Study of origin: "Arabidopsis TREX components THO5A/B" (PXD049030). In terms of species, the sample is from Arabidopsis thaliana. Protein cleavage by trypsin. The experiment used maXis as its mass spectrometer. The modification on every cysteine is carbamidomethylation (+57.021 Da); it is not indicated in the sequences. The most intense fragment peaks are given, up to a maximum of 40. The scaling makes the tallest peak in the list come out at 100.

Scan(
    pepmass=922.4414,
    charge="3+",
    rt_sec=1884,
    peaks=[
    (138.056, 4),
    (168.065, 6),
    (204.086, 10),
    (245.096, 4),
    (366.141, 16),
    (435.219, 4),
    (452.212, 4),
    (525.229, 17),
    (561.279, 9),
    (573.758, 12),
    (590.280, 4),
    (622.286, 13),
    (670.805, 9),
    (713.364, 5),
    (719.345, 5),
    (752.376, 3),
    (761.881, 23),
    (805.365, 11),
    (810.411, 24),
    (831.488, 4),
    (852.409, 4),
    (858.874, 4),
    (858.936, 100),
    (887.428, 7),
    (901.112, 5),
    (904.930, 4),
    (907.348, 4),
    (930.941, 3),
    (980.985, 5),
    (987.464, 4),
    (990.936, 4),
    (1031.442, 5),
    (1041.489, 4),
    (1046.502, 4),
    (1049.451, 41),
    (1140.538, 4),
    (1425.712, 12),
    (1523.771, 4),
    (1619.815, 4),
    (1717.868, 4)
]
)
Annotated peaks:
mz,ion
858.936,y17(2+)
1049.451,b9
810.411,y16(2+)
761.881,y15(2+)
525.229,b9(2+)
622.286,b11(2+)
573.758,b10(2+)
1425.712,y14
805.365,b7
670.805,b12(2+)
561.279,b5
887.428,y8
901.112,parent-CH4SO(3+)
1031.442,b9-H2O
713.364,y14(2+)
719.345,b13(2+)
980.985,y19(2+)
1619.815,y16
245.096,internal-PM(+15.99)
435.219,y8-H2O(2+)
852.409,b16-NH3(2+)
930.941,b18-H2O(2+)
Shortlist:
  HPTPQPM(+15.99)PM(+15.99)PPPPPSVSANSAQSQPR (prob. 0.85)
  other (prob. 0.15)
Mods: oxidation on M7 and oxidation on M9
Formula: C118H185N35O38S2
Calculated mass: 2764.3061 Da
Explained intensity: 78%
Cleavages seen: 8 of 25
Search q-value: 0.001
Observed mass: 2764.302 Da